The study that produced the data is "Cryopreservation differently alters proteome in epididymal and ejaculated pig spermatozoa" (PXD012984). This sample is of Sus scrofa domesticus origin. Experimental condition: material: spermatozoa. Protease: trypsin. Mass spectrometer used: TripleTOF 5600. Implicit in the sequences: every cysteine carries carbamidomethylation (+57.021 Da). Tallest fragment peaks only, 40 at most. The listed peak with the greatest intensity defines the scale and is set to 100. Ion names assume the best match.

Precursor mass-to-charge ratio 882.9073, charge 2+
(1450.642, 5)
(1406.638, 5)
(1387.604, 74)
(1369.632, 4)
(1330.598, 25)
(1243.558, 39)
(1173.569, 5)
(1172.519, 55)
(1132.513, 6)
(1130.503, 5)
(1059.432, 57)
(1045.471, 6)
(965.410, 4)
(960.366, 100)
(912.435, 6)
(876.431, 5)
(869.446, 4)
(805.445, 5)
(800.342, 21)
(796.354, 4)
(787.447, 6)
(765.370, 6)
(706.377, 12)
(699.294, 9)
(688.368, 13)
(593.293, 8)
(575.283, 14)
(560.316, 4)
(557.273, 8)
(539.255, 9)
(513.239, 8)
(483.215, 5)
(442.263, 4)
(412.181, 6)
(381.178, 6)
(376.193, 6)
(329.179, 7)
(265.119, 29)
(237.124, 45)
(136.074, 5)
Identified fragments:
376.193  y4
539.255  y5 +Y
699.294  y6 +C
800.342  y7 +T
960.366  y8 +C
1059.432  y9 +V
1172.519  y10 +L
1243.558  y11 +A
1330.598  y12 +S
1387.604  y13 +G
265.119  b2 +TY
593.293  b6
706.377  b7 +L
805.445  b8 +V
575.283  b6-H2O
688.368  b7-H2O
237.124  a2
136.074  Y immonium
Possible peptides: {"TYLGSALVCTCYGGSR": 0.99}
Modifications: only the fixed ones
Molecular formula: C74H117N21O25S2
Precursor error: +1.7 ppm
Explained intensity: 81%